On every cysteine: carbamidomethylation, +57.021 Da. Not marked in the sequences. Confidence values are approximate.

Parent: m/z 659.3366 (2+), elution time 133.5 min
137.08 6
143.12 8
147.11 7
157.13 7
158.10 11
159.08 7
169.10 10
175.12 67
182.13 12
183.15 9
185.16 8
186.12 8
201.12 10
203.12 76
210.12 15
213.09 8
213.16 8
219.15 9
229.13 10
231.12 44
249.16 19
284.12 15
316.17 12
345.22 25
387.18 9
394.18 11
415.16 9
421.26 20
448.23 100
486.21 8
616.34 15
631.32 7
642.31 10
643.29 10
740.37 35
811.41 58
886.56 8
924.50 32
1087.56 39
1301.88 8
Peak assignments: 175.12 = y1, 203.12 = a2, 231.12 = b2, 394.18 = b3, 421.26 = y3, 740.37 = y6, 811.41 = y7, 924.50 = y8, 1087.56 = y9
Call: MVYLAGFDVFR (confidence 0.99)
PTMs: none; Molecular formula: C63H92N14O15S; Error: -0.1 ppm; Share of listed intensity explained: 48%; Backbone bonds with an ion: 6 of 10; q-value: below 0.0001; Protein: Nucleoside 2-deoxyribosyltransferase (Rmet_0577, Q1LQW3); Location: 3-13; Organism: Cupriavidus metallidurans; Neutral mass: 1316.659 Da; Residues whose order the peaks leave open: M1-V2, G6-D8, V9-F10

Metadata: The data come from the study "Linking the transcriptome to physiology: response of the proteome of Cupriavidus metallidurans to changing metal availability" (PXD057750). The biological source of the sample is Cupriavidus metallidurans CH34. The protease used was trypsin. Setup: Orbitrap Exploris 480, HCD.